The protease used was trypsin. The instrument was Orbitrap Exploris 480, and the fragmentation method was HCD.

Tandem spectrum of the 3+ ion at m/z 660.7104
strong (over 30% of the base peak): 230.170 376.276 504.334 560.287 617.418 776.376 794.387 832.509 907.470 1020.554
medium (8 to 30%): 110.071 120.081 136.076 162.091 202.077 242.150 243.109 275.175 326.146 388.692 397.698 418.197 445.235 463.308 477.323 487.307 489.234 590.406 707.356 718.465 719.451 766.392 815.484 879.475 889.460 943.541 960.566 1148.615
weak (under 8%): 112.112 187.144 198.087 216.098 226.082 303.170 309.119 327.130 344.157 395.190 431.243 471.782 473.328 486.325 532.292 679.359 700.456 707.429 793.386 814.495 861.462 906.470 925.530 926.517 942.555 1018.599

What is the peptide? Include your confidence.
[+229.1629]-SNEFSIIQNTLQK[+229.1629], 99%

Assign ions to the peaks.
120.081,imm. F
198.087,int NT-H2O
216.098,int NT
230.170,tag ion
242.150,int IQ
243.109,int QN
326.146,int QNT-H2O
344.157,int QNT
376.276,y1
431.243,b2
471.782,y6-H2O++
486.325,y2-H2O
487.307,y2-NH3
504.334,y2
532.292,a3
560.287,b3
617.418,y3
679.359,a4
700.456,y4-H2O
707.356,b4
718.465,y4
766.392,a5
776.376,b5-H2O
794.387,b5
814.495,y5-H2O
815.484,y5-NH3
832.509,y5
879.475,a6
889.460,b6-H2O
907.470,b6
942.555,y6-H2O
943.541,y6-NH3
960.566,y6
1020.554,b7
1148.615,b8